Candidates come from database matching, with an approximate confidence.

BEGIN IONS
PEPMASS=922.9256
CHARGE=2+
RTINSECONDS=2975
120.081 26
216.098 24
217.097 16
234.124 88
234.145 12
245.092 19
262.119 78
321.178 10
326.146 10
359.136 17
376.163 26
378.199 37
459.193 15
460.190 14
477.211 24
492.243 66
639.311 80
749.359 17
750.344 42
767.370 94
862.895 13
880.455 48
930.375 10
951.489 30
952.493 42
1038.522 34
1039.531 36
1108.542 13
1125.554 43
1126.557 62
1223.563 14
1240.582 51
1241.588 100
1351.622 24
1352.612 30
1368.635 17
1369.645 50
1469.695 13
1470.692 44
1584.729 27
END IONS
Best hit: NFNTQDSSAIQFNGSSK
How sure: near certain, 99%
Other candidates: -
Modifications: none; Theoretical neutral mass: 1843.8337 Da; Error: +1.6 ppm; Intensity explained: 68%; Cleavages seen: 14 of 16; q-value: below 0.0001; From protein: Protein TRIGALACTOSYLDIACYLGLYCEROL 3 (KIW84_033443, A0A9D4XVZ3); Species: Pisum sativum
Marked peaks: 120.081 (imm. F); 216.098 (int. NT); 234.124 (a2); 234.145 (y2); 245.092 (b2-NH3); 262.119 (b2); 321.178 (y3); 359.136 (b3-NH3); 376.163 (b3); 378.199 (y4); 477.211 (b4); 492.243 (y5); 639.311 (y6); 749.359 (y7-H2O); 750.344 (y7-NH3); 767.370 (y7); 880.455 (y8); 951.489 (y9); 1038.522 (y10); 1039.531 (y10 iso1); 1125.554 (y11); 1223.563 (y12-NH3); 1240.582 (y12); 1351.622 (y13-NH3); 1368.635 (y13); 1469.695 (y14)

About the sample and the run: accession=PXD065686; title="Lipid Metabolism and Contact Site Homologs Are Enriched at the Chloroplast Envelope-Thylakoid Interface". The analysed material came from Lathyrus oleraceus. Conditions of this sample: material: chloroplast membrane fraction; extract: sucrose gradient membrane fraction, in-gel tryptic digest. Enzyme: trypsin. The measurements were made on Orbitrap Eclipse.